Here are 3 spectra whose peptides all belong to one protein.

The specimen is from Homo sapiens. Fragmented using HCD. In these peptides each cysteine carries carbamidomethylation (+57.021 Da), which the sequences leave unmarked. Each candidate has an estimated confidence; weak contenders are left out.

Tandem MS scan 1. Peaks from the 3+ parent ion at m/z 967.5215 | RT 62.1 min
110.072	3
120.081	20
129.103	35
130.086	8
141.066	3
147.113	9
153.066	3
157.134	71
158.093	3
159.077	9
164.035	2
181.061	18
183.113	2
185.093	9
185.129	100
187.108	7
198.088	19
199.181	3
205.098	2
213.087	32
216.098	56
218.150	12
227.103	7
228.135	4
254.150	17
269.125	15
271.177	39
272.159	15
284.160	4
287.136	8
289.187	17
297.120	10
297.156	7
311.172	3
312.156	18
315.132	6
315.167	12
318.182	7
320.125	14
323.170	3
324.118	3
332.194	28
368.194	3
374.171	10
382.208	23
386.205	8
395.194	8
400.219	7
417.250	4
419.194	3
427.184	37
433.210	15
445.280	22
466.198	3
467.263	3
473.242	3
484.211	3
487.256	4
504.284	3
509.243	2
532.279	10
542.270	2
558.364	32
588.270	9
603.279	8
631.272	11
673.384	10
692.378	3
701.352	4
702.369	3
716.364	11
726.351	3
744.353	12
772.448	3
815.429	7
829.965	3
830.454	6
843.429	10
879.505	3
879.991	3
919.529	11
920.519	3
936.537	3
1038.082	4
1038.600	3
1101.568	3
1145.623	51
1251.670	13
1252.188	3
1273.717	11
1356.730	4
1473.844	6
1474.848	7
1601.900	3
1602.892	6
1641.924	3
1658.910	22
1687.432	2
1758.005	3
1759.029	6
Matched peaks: 185.13: b2, 157.13: a2, 216.10: internal-SQ, 1145.62: y10, 427.18: internal-PDVD, 129.10: y1-H2O, 213.09: internal-PD, 558.36: y5, 332.19: y3, 382.21: b4-H2O, 445.28: y4, 1658.91: y16, 120.08: imm. F, 198.09: internal-SQ-H2O, 312.16: internal-PDV, 254.15: b3-H2O, 433.21: internal-DGFL, 269.13: internal-ASQ-H2O, 272.16: b3, 320.13: internal-DGF, 315.17: y3-NH3, 218.15: y2, 919.53: y8, 631.27: internal-PDVDGF, 1273.72: y11, 374.17: internal-PEF, 673.38: y6, 159.08: internal-AS, 147.11: y1, 588.27: internal-PEFVD, 185.09: internal-PD-CO, 287.14: internal-ASQ, 130.09: y1-NH3, 1474.85: y13 M+1, 400.22: b4, 318.18: internal-GFL, 227.10: internal-PE, 1473.84: y13, 1038.08: y20^2, 417.25: internal-GFLV, 228.14: internal-IN, 701.35: internal-PEFVDI, 473.24: internal-PEFV, 419.19: internal-VDGF, 829.97: y16^2, 879.51: y17^2, 1758.01: y17, 1601.90: y15, 772.45: y7, 141.07: internal-AS-H2O, 205.10: internal-GF
Best hit: LASQPDVDGFLVGGASLKPEFVDIINAK
Match confidence: confident

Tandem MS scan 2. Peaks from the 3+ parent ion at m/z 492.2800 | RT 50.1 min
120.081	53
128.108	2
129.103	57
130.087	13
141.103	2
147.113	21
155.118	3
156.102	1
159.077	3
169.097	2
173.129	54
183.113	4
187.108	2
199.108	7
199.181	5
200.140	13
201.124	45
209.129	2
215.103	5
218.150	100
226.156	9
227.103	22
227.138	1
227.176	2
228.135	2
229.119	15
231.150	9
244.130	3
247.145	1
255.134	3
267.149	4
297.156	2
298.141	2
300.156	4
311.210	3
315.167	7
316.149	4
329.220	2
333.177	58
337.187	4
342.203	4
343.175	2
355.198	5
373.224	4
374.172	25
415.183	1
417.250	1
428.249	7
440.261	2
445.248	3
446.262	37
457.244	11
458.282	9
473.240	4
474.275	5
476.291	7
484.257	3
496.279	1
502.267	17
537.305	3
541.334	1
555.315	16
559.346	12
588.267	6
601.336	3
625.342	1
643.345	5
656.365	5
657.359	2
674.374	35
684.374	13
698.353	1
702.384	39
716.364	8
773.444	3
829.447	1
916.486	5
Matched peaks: 218.15: y2, 333.18: y3, 129.10: y1-H2O, 173.13: a2, 120.08: imm. F, 201.12: b2, 702.38: b6, 446.26: y4, 674.37: y6, 374.17: internal-PEF, 227.10: internal-PE, 147.11: y1, 502.27: internal-KPEF, 555.32: b5, 229.12: internal-DI, 200.14: y2-H2O, 684.37: b6-H2O, 130.09: y1-NH3, 559.35: y5, 226.16: internal-KP, 428.25: y4-H2O, 199.11: internal-PE-CO, 315.17: y3-H2O, 588.27: internal-PEFVD, 215.10: internal-VD, 916.49: b8, 355.20: internal-KPE, 199.18: internal-II-CO, 656.37: y6-H2O, 300.16: internal-IN(deam)A, 183.11: b2-H2O, 473.24: internal-PEFV, 316.15: y3-NH3, 337.19: internal-KPE-H2O, 342.20: internal-DII, 311.21: b3-H2O, 537.31: b5-H2O, 773.44: y7, 227.18: internal-II, 187.11: internal-VD-CO, 329.22: b3, 247.15: internal-FV
Best hit: SLKPEFVDIIN(deam)AK
Match confidence: confident

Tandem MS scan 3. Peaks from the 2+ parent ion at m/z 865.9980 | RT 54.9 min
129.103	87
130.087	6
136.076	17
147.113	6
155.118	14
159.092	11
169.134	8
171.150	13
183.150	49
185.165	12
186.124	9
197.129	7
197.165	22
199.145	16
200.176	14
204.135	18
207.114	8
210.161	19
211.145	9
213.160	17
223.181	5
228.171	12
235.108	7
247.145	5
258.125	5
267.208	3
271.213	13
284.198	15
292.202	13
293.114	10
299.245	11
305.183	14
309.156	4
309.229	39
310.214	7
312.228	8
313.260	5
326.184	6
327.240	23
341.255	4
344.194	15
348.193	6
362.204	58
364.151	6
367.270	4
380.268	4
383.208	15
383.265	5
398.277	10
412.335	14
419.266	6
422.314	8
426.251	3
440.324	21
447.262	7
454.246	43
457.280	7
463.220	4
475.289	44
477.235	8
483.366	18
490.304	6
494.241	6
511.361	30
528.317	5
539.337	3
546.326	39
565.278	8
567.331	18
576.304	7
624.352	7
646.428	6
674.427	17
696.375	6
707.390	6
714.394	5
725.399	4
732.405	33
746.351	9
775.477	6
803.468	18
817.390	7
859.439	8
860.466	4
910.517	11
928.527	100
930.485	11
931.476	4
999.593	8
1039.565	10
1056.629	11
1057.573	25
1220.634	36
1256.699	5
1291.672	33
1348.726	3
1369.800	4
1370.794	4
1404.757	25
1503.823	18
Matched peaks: 928.53: y9, 129.10: y1-H2O, 362.20: y4, 475.29: y5, 454.25: internal-PVWA, 309.23: b3-H2O, 546.33: y6, 1220.63: y11, 732.41: y7, 1291.67: y12, 511.36: b5, 1404.76: y13, 1057.57: y10, 327.24: b3, 440.32: b4, 210.16: b2-H2O, 803.47: b7, 204.14: y2, 483.37: a5, 1503.82: y14, 567.33: internal-PVWAI, 213.16: internal-VL, 136.08: imm. Y, 674.43: b6, 199.15: internal-VV, 284.20: internal-VLA, 383.21: internal-PVW, 344.19: y4-H2O, 200.18: a2, 305.18: y3, 171.15: internal-VV-CO, 185.17: internal-VL-CO, 228.17: b2, 910.52: y9-H2O, 159.09: imm. W, 299.25: a3, 1039.57: y10-H2O, 293.11: internal-YE, 211.15: b2-NH3, 186.12: y2-H2O, 422.31: b4-H2O, 312.23: internal-VVL, 207.11: internal-AY-CO, 169.13: internal-PV-CO, 477.24: internal-LAYE, 999.59: b9, 624.35: internal-PVWAIG, 197.13: internal-PV, 447.26: internal-VLAY, 457.28: y5-H2O, 235.11: internal-AY, 310.21: b3-NH3, 348.19: internal-LAY, 364.15: internal-AYE, 147.11: y1, 646.43: a6, 130.09: y1-NH3, 775.48: a7, 258.13: internal-WA, 1256.70: b11, 383.27: internal-VVLA, 714.39: y7-H2O, 528.32: y6-H2O, 1370.79: b12 M+1, 1369.80: b12
Best hit: KVVLAYEPVWAIGTGK
Match confidence: confident

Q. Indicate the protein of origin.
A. Triosephosphate isomerase (TPI1, P60174).

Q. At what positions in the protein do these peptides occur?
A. KVVLAYEPVWAIGTGK (160-175), LASQPDVDGFLVGGASLKPEFVDIINAK (221-248), SLKPEFVDIINAK (236-248).

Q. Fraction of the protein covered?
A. Residues covered: 44; residues in the protein: 249; coverage: 18%.